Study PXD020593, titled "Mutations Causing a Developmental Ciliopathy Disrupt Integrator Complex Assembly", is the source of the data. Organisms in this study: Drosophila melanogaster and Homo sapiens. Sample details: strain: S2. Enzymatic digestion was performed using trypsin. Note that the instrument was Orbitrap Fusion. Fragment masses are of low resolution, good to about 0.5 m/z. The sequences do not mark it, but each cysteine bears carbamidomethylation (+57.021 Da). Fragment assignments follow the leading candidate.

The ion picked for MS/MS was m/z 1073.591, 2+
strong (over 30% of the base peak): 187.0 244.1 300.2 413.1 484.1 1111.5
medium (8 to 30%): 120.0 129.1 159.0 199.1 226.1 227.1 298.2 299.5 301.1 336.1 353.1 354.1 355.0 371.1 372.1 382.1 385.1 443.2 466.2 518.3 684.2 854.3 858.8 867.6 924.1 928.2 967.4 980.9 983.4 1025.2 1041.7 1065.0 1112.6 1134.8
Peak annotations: y2 (244.1) | y4 (443.2) | y6 (684.2) | y8 (854.3) | y9 (983.4) | y11 (1111.5) | y17++ (867.6) | y18++ (924.1) | b2 (187.0) | b3 (300.2) | b4 (413.1) | b5 (484.1) | y1-H2O (129.1) | y2-H2O (226.1) | y3-H2O (354.1) | b5-H2O (466.2) | a2 (159.0) | a4 (385.1) | imm. F (120.0) | y11 isotope (1112.6)
Call: SVLIAFDTSTGAEAVLQAKPK
P(correct): 0.99
Runners-up: none in contention
PTMs: none; Theoretical neutral mass: 2145.1681 Da; Matched intensity: 62%; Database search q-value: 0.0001; From protein: DNA-binding protein modulo (mod, P13469); Location: 215-235; Protein's organism: Drosophila melanogaster; Stretches of unproven order: S1-V2, F6-T10, G11-A12, A14-V15, L16-Q17, A18-K19, P20-K21